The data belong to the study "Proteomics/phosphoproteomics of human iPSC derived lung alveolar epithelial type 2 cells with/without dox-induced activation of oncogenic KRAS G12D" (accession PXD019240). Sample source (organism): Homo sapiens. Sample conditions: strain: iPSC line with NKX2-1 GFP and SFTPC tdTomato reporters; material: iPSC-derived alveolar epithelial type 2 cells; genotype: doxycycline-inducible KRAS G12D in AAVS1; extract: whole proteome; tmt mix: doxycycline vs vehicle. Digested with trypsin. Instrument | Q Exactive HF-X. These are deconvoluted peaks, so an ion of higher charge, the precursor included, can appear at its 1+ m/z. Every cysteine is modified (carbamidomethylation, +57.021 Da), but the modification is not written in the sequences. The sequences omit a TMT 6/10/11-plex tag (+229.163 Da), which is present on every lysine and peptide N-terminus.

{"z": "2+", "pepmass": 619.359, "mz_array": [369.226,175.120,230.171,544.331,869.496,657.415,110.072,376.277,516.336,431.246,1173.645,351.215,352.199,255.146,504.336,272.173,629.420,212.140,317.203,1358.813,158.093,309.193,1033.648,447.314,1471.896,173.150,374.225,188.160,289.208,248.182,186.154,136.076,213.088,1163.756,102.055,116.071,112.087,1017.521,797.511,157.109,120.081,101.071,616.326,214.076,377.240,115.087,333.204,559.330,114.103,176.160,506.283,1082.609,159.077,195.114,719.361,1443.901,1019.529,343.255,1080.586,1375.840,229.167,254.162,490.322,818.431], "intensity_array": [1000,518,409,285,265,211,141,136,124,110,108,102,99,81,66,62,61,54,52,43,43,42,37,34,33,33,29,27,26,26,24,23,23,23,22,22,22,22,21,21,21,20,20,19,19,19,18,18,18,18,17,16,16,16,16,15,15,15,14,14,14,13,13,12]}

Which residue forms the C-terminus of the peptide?
Arginine, symbol R.

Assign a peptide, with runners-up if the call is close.
* SGGLLPDPPR, almost certain

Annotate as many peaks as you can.
imm R-NH3 = 112.09 | y1-H2O = 157.11 | y1-NH3 = 158.09 | y1 = 175.12 | int(PP) = 195.11 | int(PD) = 213.09 | cleaved tag = 230.17 | y2-H2O = 254.16 | y2-NH3 = 255.15 | y2 = 272.17 | a1 = 289.21 | b1 = 317.20 | y3-H2O = 351.22 | y3-NH3 = 352.20 | y3 = 369.23 | b2 = 374.23 | b3 = 431.25 | a4 = 516.34 | b4 = 544.33 | a5 = 629.42 | b5 = 657.42 | b7 = 869.50